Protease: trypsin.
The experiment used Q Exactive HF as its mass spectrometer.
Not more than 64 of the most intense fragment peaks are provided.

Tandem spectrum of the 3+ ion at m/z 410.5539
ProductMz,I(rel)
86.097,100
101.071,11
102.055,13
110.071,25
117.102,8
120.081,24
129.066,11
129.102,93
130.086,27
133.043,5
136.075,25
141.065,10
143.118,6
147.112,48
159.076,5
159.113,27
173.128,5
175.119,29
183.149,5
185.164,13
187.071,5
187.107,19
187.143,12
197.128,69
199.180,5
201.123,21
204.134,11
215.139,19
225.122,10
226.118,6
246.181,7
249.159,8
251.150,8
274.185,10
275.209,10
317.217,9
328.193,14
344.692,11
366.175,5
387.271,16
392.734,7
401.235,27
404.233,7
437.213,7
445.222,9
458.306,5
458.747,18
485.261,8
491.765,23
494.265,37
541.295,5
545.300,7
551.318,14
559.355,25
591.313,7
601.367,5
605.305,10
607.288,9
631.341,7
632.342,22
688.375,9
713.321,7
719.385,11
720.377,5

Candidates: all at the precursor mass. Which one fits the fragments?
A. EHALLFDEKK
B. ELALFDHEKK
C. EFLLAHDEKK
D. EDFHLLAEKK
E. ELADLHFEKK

Select E (ELADLHFEKK). Matched b and y ions per candidate: 3 for A, 4 for B, 2 for C, 2 for D and 8 for E.

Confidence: 99%
Assignments: 86.097 L/I immonium; 129.102 y1-H2O; 147.112 y1; 494.265 y8++; 130.086 y1-NH3; 401.235 y6++; 110.071 H immonium; 120.081 F immonium; 215.139 a2; 458.747 y7++; 551.318 y4; 102.055 a1; 344.692 y5++; 275.209 y2; 225.122 b2-H2O; 688.375 y5; 485.261 y8-H2O++; 437.213 internal-ADLH; 366.175 internal-DLH